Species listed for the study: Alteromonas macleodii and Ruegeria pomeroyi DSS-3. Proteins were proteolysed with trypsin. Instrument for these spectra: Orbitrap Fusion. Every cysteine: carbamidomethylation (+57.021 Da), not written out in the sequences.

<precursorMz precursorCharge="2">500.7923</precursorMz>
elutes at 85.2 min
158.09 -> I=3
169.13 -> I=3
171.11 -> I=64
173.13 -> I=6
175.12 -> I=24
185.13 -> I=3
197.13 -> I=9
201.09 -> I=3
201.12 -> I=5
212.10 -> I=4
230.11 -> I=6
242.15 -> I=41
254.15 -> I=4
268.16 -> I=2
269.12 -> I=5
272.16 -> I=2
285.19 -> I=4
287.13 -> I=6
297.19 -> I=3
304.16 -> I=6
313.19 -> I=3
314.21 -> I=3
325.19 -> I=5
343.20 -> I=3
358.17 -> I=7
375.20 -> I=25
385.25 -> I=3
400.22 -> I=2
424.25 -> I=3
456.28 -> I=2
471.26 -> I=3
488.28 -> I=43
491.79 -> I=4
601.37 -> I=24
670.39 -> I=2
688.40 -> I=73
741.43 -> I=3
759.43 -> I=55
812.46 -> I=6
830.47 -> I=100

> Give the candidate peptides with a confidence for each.
- GIAASLLAER - 99%

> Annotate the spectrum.
- y1-NH3, 158.09
- b2, 171.11
- int SL-CO, 173.13
- y1, 175.12
- int IA, 185.13
- int AE, 201.09
- int SL, 201.12
- int AAS-H2O, 212.10
- int AAS, 230.11
- b3, 242.15
- int ASL-H2O, 254.15
- int ASL, 272.16
- a4, 285.19
- y2-NH3, 287.13
- y2, 304.16
- b4, 313.19
- int SLL, 314.21
- int IAAS, 343.20
- y3-NH3, 358.17
- y3, 375.20
- b5, 400.22
- y4-NH3, 471.26
- y4, 488.28
- precursor-H2O++, 491.79
- y5, 601.37
- y6-H2O, 670.39
- y6, 688.40
- y7-H2O, 741.43
- y7, 759.43
- y8-H2O, 812.46
- y8, 830.47

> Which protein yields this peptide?
TRAP transporter solute receptor, DctP family (SPO2628, Q5LQ68, Ruegeria pomeroyi), residues 45 to 54.

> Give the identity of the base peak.
You are looking at y8 at m/z 830.47, which corresponds to the last 8 residues (AASLLAER), charge 1+.